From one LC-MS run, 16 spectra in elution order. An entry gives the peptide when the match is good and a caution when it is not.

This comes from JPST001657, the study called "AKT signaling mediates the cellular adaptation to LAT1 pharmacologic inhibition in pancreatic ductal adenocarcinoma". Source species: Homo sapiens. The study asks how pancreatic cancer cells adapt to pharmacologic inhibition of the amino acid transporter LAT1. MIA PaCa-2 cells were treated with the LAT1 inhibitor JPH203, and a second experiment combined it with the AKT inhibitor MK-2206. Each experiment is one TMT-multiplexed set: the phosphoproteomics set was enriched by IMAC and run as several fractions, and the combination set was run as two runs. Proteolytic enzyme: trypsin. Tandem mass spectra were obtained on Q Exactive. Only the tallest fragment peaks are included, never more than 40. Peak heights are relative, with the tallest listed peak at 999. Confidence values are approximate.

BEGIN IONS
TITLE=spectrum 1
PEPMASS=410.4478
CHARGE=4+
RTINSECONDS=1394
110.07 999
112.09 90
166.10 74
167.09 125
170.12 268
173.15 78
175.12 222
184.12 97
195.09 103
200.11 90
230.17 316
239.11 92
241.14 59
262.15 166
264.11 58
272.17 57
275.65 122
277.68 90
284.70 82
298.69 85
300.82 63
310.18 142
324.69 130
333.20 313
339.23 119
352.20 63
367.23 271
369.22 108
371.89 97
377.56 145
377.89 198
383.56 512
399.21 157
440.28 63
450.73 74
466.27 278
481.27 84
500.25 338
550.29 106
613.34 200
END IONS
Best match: [+229.1629]-HNS[+79.9663]PSGHLTHSR [probable, 95%]
Precursor error: -0.3 ppm; From protein: Testis-expressed protein 2 (TEX2, Q8IWB9); Organism: Homo sapiens; Residues the ladder does not order: S3-H7
Peaks accounted for: immonium H at 110.07, immonium R-NH3 at 112.09, int GH-CO at 167.09, y(1) at 175.12, b(1)^2 at 184.12, int GH at 195.09, y(3)^2 at 200.11, whole tag at 230.17, int TH at 239.11, b(2)^2 at 241.14, y(2) at 262.15, b(3)-H3PO4^2 at 275.65, a(1) at 339.23, int HLT at 352.20, b(1) at 367.23, y(3) at 399.21, b(2) at 481.27, y(4) at 500.25, b(3)-H3PO4 at 550.29, y(5) at 613.34

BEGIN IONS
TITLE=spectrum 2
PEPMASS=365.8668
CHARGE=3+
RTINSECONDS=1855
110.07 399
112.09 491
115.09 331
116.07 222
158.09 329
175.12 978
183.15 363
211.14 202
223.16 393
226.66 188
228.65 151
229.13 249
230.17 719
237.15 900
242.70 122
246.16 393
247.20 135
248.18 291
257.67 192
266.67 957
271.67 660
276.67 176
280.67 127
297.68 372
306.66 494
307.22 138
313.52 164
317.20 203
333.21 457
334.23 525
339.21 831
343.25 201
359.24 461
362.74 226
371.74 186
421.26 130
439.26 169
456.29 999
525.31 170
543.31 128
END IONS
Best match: [+229.1629]-SRS[+79.9663]PLAR [confident, 99%]
Precursor error: -1.3 ppm; From protein: F-box/WD repeat-containing protein 8 (FBXW8, Q8N3Y1); Organism: Homo sapiens; Residues the ladder does not order: none
Peaks accounted for: immonium R-NH3 at 112.09, y(1)-NH3 at 158.09, y(1) at 175.12, int PL-CO at 183.15, int PL at 211.14, y(4)^2 at 228.65, y(2)-NH3 at 229.13, whole tag at 230.17, b(2)^2 at 237.15, y(2) at 246.16, b(3)-H3PO4^2 at 271.67, b(1) at 317.20, p-H3PO4^3 at 333.21, y(3) at 359.24, y(4)-NH3 at 439.26, y(4) at 456.29, y(5)-H3PO4 at 525.31

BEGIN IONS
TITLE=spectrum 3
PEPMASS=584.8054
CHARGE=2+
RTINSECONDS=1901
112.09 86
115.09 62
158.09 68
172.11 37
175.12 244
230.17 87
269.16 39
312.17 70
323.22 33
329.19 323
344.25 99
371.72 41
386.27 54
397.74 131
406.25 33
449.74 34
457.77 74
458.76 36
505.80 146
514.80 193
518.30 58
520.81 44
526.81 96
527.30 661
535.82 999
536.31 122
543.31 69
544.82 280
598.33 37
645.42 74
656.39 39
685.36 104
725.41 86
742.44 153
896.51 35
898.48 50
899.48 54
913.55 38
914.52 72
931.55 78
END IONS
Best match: [+229.1629]-RSSLS[+79.9663]PGR [probable, 95%]
Precursor error: -0.2 ppm; From protein: Probable ATP-dependent RNA helicase DDX23 (DDX23, Q9BUQ8); Organism: Homo sapiens; Residues the ladder does not order: S2-S5, P6-G7
Peaks accounted for: immonium R-NH3 at 112.09, y(1)-NH3 at 158.09, y(1) at 175.12, whole tag at 230.17, y(3)-NH3 at 312.17, y(3) at 329.19, b(5)-H3PO4^2 at 371.72, b(1) at 386.27, p-H3PO4^2 at 535.82, b(3)-NH3 at 543.31, y(6)-H3PO4 at 598.33, b(4)-NH3 at 656.39, y(7)-H3PO4 at 685.36, b(5)-H3PO4 at 742.44, b(7)-H3PO4 at 896.51

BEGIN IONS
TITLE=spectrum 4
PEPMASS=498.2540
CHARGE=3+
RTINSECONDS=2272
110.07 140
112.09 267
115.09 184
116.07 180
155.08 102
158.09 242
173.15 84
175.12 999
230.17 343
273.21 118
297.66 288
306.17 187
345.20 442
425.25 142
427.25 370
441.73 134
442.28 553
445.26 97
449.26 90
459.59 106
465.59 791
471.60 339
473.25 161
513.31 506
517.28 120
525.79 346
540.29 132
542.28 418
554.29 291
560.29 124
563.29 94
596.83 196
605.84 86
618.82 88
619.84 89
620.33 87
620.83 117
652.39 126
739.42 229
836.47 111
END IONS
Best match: [+229.1629]-DQS[+79.9663]PSRAPGLR [confident, 99%]
Precursor error: +0.3 ppm; From protein: Heme oxygenase 1 (HMOX1, P09601); Organism: Homo sapiens; Residues the ladder does not order: P4-R6, P8-L10
Peaks accounted for: immonium R-NH3 at 112.09, int PG at 155.08, y(1)-NH3 at 158.09, y(1) at 175.12, whole tag at 230.17, b(1) at 345.20, y(4)-NH3 at 425.25, y(8)^2 at 427.25, b(6)-H3PO4^2 at 441.73, y(4) at 442.28, a(2) at 445.26, p-H3PO4^3 at 465.59, b(2) at 473.25, y(5) at 513.31, y(10)-H3PO4^2 at 525.79, b(3)-H3PO4 at 542.28, b(9)-H3PO4^2 at 554.29, y(6)-NH3 at 652.39, y(7)-NH3 at 739.42, y(8)-NH3 at 836.47

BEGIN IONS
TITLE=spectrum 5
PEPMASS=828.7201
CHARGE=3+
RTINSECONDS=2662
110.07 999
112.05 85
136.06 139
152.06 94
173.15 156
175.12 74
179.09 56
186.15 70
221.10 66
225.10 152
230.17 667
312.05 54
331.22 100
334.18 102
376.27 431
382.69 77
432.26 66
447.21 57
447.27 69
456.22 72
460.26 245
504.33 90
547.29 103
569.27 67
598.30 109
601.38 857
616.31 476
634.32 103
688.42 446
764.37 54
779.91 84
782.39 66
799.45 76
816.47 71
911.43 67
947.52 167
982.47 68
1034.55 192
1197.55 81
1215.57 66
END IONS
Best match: [+229.1629]-TESSPS[+79.9663]EASQHSMQSPQK[+229.1629] [possible, 45%]; else [+229.1629]-TESS[+79.9663]PSEASQHSMQSPQK[+229.1629] [unlikely, 30%]; else [+229.1629]-TESSPSEAS[+79.9663]QHSMQSPQK[+229.1629] [unlikely, 20%]
From protein: Sex comb on midleg-like protein 2 (SCML2, Q9UQR0); Organism: Homo sapiens
Peaks accounted for (top candidate): immonium H at 110.07, int HS at 225.10, whole tag at 230.17, b(1) at 331.22, y(1) at 376.27, a(2) at 432.26, b(2) at 460.26, y(2) at 504.33, b(3) at 547.29, y(3) at 601.38, b(4)-H2O at 616.31, b(4) at 634.32, y(4) at 688.42, y(5)-NH3 at 799.45, y(5) at 816.47, y(6) at 947.52, y(7) at 1034.55, b(10)-H3PO4 at 1215.57

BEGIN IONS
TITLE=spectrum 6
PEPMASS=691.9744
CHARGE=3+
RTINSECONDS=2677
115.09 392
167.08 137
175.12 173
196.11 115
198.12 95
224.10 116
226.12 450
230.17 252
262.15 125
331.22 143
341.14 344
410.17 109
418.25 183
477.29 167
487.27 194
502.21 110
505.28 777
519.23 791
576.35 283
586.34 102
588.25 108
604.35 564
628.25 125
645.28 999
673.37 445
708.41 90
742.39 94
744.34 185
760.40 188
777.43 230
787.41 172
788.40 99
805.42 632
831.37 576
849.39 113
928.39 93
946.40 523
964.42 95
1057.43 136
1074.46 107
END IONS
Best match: [+229.1629]-TSSVSNPQDSVGS[+79.9663]PC[+57.0215]SR [confident, 99%]
Precursor error: -1.1 ppm; From protein: Paxillin (PXN, P49023); Organism: Homo sapiens; Residues the ladder does not order: S5-N6, P7-S13, P14-C15
Peaks accounted for: y(1) at 175.12, int PQ-CO at 198.12, int PQ at 226.12, whole tag at 230.17, y(2) at 262.15, b(1) at 331.22, int PQD at 341.14, b(2) at 418.25, a(3) at 477.29, b(3)-H2O at 487.27, y(4)-NH3 at 502.21, b(3) at 505.28, y(4) at 519.23, a(4) at 576.35, b(4)-H2O at 586.34, y(5)-H3PO4 at 588.25, b(4) at 604.35, y(6)-H3PO4 at 645.28, b(5)-H2O at 673.37, y(7)-H3PO4 at 744.34, a(6) at 777.43, b(6)-H2O at 787.41, b(6)-NH3 at 788.40, b(6) at 805.42, y(8)-H3PO4 at 831.37, y(9)-H3PO4 at 946.40, y(10)-H3PO4 at 1074.46

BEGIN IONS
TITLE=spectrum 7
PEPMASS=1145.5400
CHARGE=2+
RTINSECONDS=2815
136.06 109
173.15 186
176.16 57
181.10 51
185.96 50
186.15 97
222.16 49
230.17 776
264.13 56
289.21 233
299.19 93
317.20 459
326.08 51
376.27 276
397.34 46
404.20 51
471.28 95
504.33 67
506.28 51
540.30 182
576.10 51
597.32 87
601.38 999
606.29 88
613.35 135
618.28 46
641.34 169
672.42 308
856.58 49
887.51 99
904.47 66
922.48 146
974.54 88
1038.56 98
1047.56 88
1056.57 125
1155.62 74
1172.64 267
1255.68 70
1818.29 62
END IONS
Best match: [+229.1629]-SPGS[+79.9663]TPTT[+79.9663]PTSSQAPQK[+229.1629] [possible, 50%]; else [+229.1629]-SPGST[+79.9663]PTT[+79.9663]PTSSQAPQK[+229.1629] [possible, 45%]
From protein: Nuclear pore complex protein Nup214 (NUP214, P35658); Organism: Homo sapiens
Peaks accounted for (top candidate): whole tag at 230.17, a(1) at 289.21, b(1) at 317.20, y(1) at 376.27, b(3) at 471.28, y(2) at 504.33, b(4)-H3PO4 at 540.30, y(3) at 601.38, b(5)-H3PO4 at 641.34, y(4) at 672.42, y(6) at 887.51, y(7) at 974.54, y(9)-NH3 at 1155.62, y(9) at 1172.64, y(10)-H3PO4 at 1255.68

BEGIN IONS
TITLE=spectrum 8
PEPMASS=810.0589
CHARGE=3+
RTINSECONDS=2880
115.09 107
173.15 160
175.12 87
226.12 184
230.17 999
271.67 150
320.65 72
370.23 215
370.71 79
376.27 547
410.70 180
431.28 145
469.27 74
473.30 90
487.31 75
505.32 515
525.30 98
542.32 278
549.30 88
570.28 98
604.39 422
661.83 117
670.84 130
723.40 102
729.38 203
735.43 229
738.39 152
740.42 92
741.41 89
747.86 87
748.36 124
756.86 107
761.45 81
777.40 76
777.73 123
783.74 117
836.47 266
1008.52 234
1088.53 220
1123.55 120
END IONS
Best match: [+229.1629]-SRS[+79.9663]PTPQNQDGDTMVEK[+229.1629] [probable, 95%]
Precursor error: +1.7 ppm; From protein: Protein Aster-B (GRAMD1B, Q3KR37); Organism: Homo sapiens; Residues the ladder does not order: S1-R2, P4-Q9, G11-D12
Peaks accounted for: int PQ at 226.12, whole tag at 230.17, b(3)-H3PO4^2 at 271.67, b(3)^2 at 320.65, b(5)-H3PO4^2 at 370.71, y(1) at 376.27, b(5)-H2O^2 at 410.70, b(2) at 473.30, y(2)-H2O at 487.31, y(2) at 505.32, b(3)-H3PO4 at 542.32, y(3) at 604.39, b(10)-H3PO4^2 at 661.83, y(4) at 735.43, b(5)-H3PO4 at 740.42, b(12)-H3PO4^2 at 747.86, b(12)-H3PO4^2 M+1 at 748.36, p-H3PO4^3 at 777.40, p-H3PO4^3 M+1 at 777.73, y(5) at 836.47, y(7) at 1008.52, y(8) at 1123.55

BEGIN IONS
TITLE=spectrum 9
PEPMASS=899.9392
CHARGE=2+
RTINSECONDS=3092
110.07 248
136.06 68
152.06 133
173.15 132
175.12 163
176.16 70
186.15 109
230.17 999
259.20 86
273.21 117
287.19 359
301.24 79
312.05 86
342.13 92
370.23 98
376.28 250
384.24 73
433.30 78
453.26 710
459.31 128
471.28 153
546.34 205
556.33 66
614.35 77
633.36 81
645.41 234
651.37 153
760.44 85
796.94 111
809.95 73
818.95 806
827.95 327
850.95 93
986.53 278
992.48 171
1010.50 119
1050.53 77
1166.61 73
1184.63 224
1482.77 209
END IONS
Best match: [+229.1629]-GPSPT[+79.9663]PEDVSM[+15.9949]K[+229.1629] [probable, 90%]; else [+229.1629]-GPS[+79.9663]PTPEDVSM[+15.9949]K[+229.1629] [unlikely, 5%]
Precursor error: +0.7 ppm; From protein: G2/mitotic-specific cyclin-B2 (CCNB2, O95067); Organism: Homo sapiens; Residues the ladder does not order: P4-T5, P6-M11
Peaks accounted for (top candidate): whole tag at 230.17, a(1) at 259.20, b(1) at 287.19, int PED at 342.13, y(1) at 376.28, b(2) at 384.24, b(3)-H2O at 453.26, y(2)-CH4SO at 459.31, b(3) at 471.28, y(3)-CH4SO at 546.34, y(4)-CH4SO at 645.41, b(5)-H3PO4 at 651.37, y(5)-CH4SO at 760.44, p-H3PO4^2 at 850.95, y(7)-CH4SO at 986.53, b(8)-H3PO4 at 992.48, y(7) at 1050.53

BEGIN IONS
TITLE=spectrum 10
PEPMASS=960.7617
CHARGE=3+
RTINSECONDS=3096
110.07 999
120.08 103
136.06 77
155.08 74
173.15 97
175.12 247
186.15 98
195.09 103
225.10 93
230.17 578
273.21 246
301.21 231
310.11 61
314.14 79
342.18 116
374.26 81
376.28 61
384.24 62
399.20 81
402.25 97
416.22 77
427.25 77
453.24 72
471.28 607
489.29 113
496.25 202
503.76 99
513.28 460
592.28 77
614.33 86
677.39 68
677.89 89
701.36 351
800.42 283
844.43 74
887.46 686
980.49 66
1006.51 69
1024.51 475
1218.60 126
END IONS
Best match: [+229.1629]-ATS[+79.9663]PSSSVSGDFDDGHHSVSTPGPSR [unlikely, 25%]; else [+229.1629]-ATSPS[+79.9663]SSVSGDFDDGHHSVSTPGPSR [unlikely, 25%]; else [+229.1629]-ATSPSS[+79.9663]SVSGDFDDGHHSVSTPGPSR [unlikely, 20%]; else [+229.1629]-ATSPSSS[+79.9663]VSGDFDDGHHSVSTPGPSR [unlikely, 15%]; else something unlisted [unlikely, 15%]
From protein: Protein polybromo-1 (PBRM1, Q86U86); Organism: Homo sapiens
Peaks accounted for (top candidate): immonium H at 110.07, immonium F at 120.08, int PG at 155.08, y(1) at 175.12, int GH at 195.09, int HS at 225.10, whole tag at 230.17, a(1) at 273.21, b(1) at 301.21, int DGH at 310.11, y(3)-NH3 at 342.18, a(2) at 374.26, b(2)-H2O at 384.24, y(4)-NH3 at 399.20, b(2) at 402.25, y(4) at 416.22, b(3)-H3PO4 at 471.28, y(5)-NH3 at 496.25, y(10)-H2O^2 at 503.76, y(5) at 513.28, y(6) at 614.33, y(7) at 701.36, y(8) at 800.42, y(9) at 887.46, y(10)-H2O at 1006.51, y(10) at 1024.51, y(12) at 1218.60

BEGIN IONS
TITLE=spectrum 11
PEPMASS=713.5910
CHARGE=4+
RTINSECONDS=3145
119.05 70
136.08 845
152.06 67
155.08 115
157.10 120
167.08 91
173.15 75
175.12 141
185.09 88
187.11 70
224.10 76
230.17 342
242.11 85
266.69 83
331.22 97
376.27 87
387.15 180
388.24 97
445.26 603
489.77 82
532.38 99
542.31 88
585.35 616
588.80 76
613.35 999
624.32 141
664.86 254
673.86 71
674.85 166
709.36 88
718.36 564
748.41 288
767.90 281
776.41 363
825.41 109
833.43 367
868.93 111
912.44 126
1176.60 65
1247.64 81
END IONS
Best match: [+229.1629]-TGGPAYGPSSDVSTAS[+79.9663]ETESEK[+229.1629]R [likely, 75%]; else [+229.1629]-TGGPAYGPSSDVSTASETES[+79.9663]EK[+229.1629]R [unlikely, 15%]; else [+229.1629]-TGGPAYGPSSDVSTASET[+79.9663]ESEK[+229.1629]R [unlikely, 10%]
From protein: RNA-binding protein FXR2 (FXR2, P51116); Organism: Homo sapiens
Peaks accounted for (top candidate): immonium Y at 136.08, int GP at 155.08, int PS-CO at 157.10, int PS-H2O at 167.08, y(1) at 175.12, int PS at 185.09, int VS at 187.11, int GPS-H2O at 224.10, whole tag at 230.17, int GPS at 242.11, y(2)^2 at 266.69, b(1) at 331.22, int PSSD at 387.15, b(2) at 388.24, b(3) at 445.26, y(6)^2 at 489.77, y(2) at 532.38, b(4) at 542.31, a(5) at 585.35, y(8)-H3PO4^2 at 588.80, b(5) at 613.35, y(9)-H3PO4^2 at 624.32, y(10)-H3PO4^2 at 674.85, y(11)-H3PO4^2 at 718.36, a(6) at 748.41, y(12)-H3PO4^2 at 767.90, b(6) at 776.41, y(13)-H3PO4^2 at 825.41, b(7) at 833.43, y(14)-H3PO4^2 at 868.93, y(15)-H3PO4^2 at 912.44, y(8)-H3PO4 at 1176.60, y(9)-H3PO4 at 1247.64

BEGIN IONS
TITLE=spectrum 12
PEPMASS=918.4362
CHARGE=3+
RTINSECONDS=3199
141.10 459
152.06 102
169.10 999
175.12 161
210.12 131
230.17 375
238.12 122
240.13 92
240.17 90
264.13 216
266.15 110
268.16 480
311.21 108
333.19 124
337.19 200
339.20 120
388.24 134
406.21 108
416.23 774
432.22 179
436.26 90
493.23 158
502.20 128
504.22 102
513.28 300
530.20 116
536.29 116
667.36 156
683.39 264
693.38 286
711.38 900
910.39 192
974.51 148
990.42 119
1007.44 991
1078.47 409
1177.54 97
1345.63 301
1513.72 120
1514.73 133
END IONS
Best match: [+229.1629]-GEPPTPPS[+79.9663]PAPAPAVAPGGSSESSSGR [confident, 98%]
Precursor error: -1.5 ppm; From protein: Protein capicua homolog (CIC, Q96RK0); Organism: Homo sapiens; Residues the ladder does not order: G1-E2, P4-T5, P6-A10, P11-A12, P13-A14, G18-E22, S24-G26
Peaks accounted for: int PA-CO at 141.10, int PA at 169.10, y(1) at 175.12, whole tag at 230.17, y(5)-H2O^2 at 238.12, int APA at 240.13, int PAP at 266.15, int PAV at 268.16, int PAPA at 337.19, int APAV at 339.20, a(2) at 388.24, y(4) at 406.21, b(2) at 416.23, int PAPAV at 436.26, y(5) at 493.23, y(11)^2 at 504.22, b(3) at 513.28, int PPS[+79.9663]PA at 530.20, a(5) at 683.39, b(5)-H2O at 693.38, b(5) at 711.38, y(10) at 910.39, b(8)-H3PO4 at 974.51, y(11) at 1007.44, y(12) at 1078.47, y(13) at 1177.54, y(15) at 1345.63, y(17) at 1513.72, y(17) M+1 at 1514.73

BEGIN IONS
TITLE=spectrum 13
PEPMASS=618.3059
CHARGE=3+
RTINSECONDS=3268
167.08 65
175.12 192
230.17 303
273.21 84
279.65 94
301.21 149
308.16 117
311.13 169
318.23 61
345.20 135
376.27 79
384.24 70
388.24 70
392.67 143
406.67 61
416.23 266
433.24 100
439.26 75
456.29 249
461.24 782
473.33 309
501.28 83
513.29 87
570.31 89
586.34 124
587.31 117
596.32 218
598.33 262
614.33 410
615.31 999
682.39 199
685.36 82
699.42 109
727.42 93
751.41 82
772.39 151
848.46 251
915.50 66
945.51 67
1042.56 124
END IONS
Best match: [+229.1629]-DAPTIQQSSPGSS[+79.9663]LR [possible, 45%]; else [+229.1629]-DAPTIQQSSPGS[+79.9663]SLR [possible, 45%]; else [+229.1629]-DAPTIQQSS[+79.9663]PGSSLR [unlikely, 5%]
From protein: Sialidase-3 (NEU3, Q9UQ49); Organism: Homo sapiens
Peaks accounted for (top candidate): y(1) at 175.12, whole tag at 230.17, b(1) at 345.20, a(2) at 388.24, b(2) at 416.23, y(5)-H3PO4 at 501.28, b(3) at 513.29, a(4) at 586.34, b(4)-H2O at 596.32, y(6)-H3PO4 at 598.33, b(4) at 614.33, y(7)-H3PO4 at 685.36, a(5) at 699.42, b(5) at 727.42, y(8)-H3PO4 at 772.39

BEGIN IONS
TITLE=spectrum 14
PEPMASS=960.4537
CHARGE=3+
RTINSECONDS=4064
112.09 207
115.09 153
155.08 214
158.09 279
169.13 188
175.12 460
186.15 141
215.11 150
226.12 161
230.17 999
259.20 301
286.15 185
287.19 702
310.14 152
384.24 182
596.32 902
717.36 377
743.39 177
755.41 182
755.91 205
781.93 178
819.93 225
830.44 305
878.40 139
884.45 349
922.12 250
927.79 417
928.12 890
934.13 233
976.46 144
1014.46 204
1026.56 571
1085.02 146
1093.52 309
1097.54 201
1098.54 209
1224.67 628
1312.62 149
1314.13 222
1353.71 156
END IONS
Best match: [+229.1629]-GPPDFS[+79.9663]SDEEREPTPVLGSGAAAAGR [likely, 80%]; else [+229.1629]-GPPDFSS[+79.9663]DEEREPTPVLGSGAAAAGR [unlikely, 20%]
From protein: Lamina-associated polypeptide 2, isoform alpha (TMPO, P42166); Organism: Homo sapiens
Peaks accounted for (top candidate): immonium R-NH3 at 112.09, y(1)-NH3 at 158.09, y(1) at 175.12, y(2)-NH3 at 215.11, whole tag at 230.17, a(1) at 259.20, y(3)-NH3 at 286.15, b(1) at 287.19, int PPD at 310.14, b(2) at 384.24, b(4) at 596.32, y(9) at 717.36, b(5) at 743.39, y(16)^2 at 755.41, y(16)^2 M+1 at 755.91, y(17)^2 at 819.93, y(10) at 830.44, b(14)-H3PO4^2 at 878.40, y(18)^2 at 884.45, p-H3PO4^3 at 927.79, p-H3PO4^3 M+1 at 928.12, b(16)-H3PO4^2 at 976.46, b(8)-H3PO4 at 1014.46, y(12) at 1026.56, y(22)-H3PO4^2 at 1093.52, y(14) at 1224.67, y(15) at 1353.71

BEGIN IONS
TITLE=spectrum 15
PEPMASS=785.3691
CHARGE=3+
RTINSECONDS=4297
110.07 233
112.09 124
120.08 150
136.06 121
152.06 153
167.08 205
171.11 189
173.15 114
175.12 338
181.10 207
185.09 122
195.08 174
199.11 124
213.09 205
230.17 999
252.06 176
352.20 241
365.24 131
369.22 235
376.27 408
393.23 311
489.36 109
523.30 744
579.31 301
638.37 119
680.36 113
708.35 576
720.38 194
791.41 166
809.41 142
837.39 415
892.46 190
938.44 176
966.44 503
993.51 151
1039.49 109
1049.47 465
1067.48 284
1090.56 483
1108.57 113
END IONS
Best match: [+229.1629]-YWEEETVPTTAGAS[+79.9663]PGPPR [confident, 99%]
Precursor error: +1.0 ppm; From protein: WD repeat-containing protein 46 (WDR46, O15213); Organism: Homo sapiens; Residues the ladder does not order: V7-S14, P15-G16
Peaks accounted for: immonium R-NH3 at 112.09, int PT-CO at 171.11, y(1) at 175.12, int PT-H2O at 181.10, int PT at 199.11, whole tag at 230.17, y(3)-NH3 at 352.20, a(1) at 365.24, y(3) at 369.22, b(1) at 393.23, y(5) at 523.30, b(2) at 579.31, a(3) at 680.36, b(3) at 708.35, y(8)-H3PO4 at 720.38, y(9)-H3PO4 at 791.41, b(4) at 837.39, y(10)-H3PO4 at 892.46, a(5) at 938.44, b(5) at 966.44, y(11)-H3PO4 at 993.51, a(6) at 1039.49, b(6)-H2O at 1049.47, b(6) at 1067.48, y(12)-H3PO4 at 1090.56

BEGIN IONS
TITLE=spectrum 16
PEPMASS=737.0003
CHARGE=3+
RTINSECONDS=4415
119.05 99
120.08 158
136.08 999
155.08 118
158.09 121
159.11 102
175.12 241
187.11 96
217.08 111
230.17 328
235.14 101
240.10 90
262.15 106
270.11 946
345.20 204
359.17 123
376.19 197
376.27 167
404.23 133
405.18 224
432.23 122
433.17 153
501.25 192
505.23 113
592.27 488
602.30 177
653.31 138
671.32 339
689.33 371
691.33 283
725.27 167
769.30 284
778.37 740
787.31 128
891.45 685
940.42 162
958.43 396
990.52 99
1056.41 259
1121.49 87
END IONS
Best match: [+229.1629]-DSS[+79.9663]TSPGDYVLSVSENSR [likely, 70%]; else [+229.1629]-DSSTS[+79.9663]PGDYVLSVSENSR [unlikely, 15%]; else [+229.1629]-DSST[+79.9663]SPGDYVLSVSENSR [unlikely, 10%]
From protein: Adapter molecule crk (CRK, P46108); Organism: Homo sapiens
Peaks accounted for (top candidate): immonium Y at 136.08, int PG at 155.08, y(1)-NH3 at 158.09, int SV-CO at 159.11, y(1) at 175.12, int SV at 187.11, int SE at 217.08, whole tag at 230.17, y(2) at 262.15, int PGD at 270.11, b(1) at 345.20, y(3)-NH3 at 359.17, y(3) at 376.19, a(2) at 404.23, b(2) at 432.23, int PGDY at 433.17, b(3)-H3PO4 at 501.25, y(4) at 505.23, y(5) at 592.27, b(4)-H3PO4 at 602.30, b(5)-H3PO4 at 689.33, y(6) at 691.33, b(5)-H2O at 769.30, y(7) at 778.37, b(5) at 787.31, y(8) at 891.45, b(8)-H3PO4 at 958.43, y(9) at 990.52, b(8) at 1056.41, b(9)-H3PO4 at 1121.49